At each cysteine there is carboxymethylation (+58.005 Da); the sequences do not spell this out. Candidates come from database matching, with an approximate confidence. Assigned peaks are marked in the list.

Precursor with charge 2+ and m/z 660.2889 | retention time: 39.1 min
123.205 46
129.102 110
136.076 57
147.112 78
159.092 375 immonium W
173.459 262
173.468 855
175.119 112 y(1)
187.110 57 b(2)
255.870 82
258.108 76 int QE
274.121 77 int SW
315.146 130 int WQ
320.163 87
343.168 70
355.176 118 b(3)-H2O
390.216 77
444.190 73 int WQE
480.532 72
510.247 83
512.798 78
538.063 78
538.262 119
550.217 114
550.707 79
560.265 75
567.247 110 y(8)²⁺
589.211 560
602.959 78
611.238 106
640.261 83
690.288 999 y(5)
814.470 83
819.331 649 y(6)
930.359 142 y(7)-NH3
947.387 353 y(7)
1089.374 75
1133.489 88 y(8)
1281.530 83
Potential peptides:
1. VSWQEPQCER (confidence 99%)
Molecular formula: C55H82N16O20S
Theoretical neutral mass: 1318.5612 Da
Precursor mass error: +1.6 ppm
Backbone bonds with an ion: 5 of 9
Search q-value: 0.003
Neutral mass: 1318.563 Da

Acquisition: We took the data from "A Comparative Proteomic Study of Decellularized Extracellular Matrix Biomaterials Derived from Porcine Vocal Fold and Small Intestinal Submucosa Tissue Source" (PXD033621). Organism(s): Sus scrofa. The sample: material: vocal fold; treatment: native (not decellularized). The digesting enzyme was trypsin. Tandem mass spectra were obtained on Orbitrap Fusion.